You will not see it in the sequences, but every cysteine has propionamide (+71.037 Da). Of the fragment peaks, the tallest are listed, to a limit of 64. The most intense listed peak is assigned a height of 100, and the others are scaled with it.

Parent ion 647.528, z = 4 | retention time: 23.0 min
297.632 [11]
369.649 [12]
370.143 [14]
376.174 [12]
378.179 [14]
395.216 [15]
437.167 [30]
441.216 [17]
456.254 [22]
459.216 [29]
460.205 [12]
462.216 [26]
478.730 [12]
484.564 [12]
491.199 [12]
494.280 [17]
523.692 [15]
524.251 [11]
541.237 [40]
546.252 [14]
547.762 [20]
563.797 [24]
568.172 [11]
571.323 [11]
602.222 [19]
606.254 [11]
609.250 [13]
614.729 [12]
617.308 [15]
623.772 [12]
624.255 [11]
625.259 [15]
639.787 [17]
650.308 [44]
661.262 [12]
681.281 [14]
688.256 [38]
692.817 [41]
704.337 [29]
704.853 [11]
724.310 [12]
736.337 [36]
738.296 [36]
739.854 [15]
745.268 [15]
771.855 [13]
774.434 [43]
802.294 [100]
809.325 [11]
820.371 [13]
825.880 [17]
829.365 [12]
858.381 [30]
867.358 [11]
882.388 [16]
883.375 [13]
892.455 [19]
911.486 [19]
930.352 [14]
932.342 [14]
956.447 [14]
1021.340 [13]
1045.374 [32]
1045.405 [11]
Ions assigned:
m/z 395.216: y3-CH4SO
m/z 437.167: b10²⁺
m/z 459.216: y3
m/z 462.216: y12³⁺
m/z 478.730: y8²⁺
m/z 494.280: y4-CH4SO
m/z 602.222: b14²⁺
m/z 688.256: b7
m/z 692.817: y12²⁺
m/z 704.337: y13-CH4SO²⁺
m/z 736.337: y13²⁺
m/z 739.854: y14-CH4SO²⁺
m/z 745.268: b8
m/z 771.855: y14²⁺
m/z 802.294: b9
m/z 820.371: y15-H2O²⁺
m/z 829.365: y15²⁺
m/z 882.388: y7-NH3
m/z 892.455: y8-CH4SO
m/z 930.352: b11
m/z 956.447: y8
m/z 1045.374: b12
Peptide call: (+27.99)-GMGGHGYGGAGDASSGFHGGHFVHM(+15.99)R (unlikely)
Measured neutral mass: 2586.083 Da

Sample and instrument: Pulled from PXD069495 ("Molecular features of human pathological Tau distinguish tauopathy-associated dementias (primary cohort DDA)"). The sample was sourced from Homo sapiens. Sample conditions: material: cerebral cortex; clinical group: chronic traumatic encephalopathy; extract: sarkosyl-insoluble fraction. The sample was digested using trypsin. Instrument: timsTOF Pro.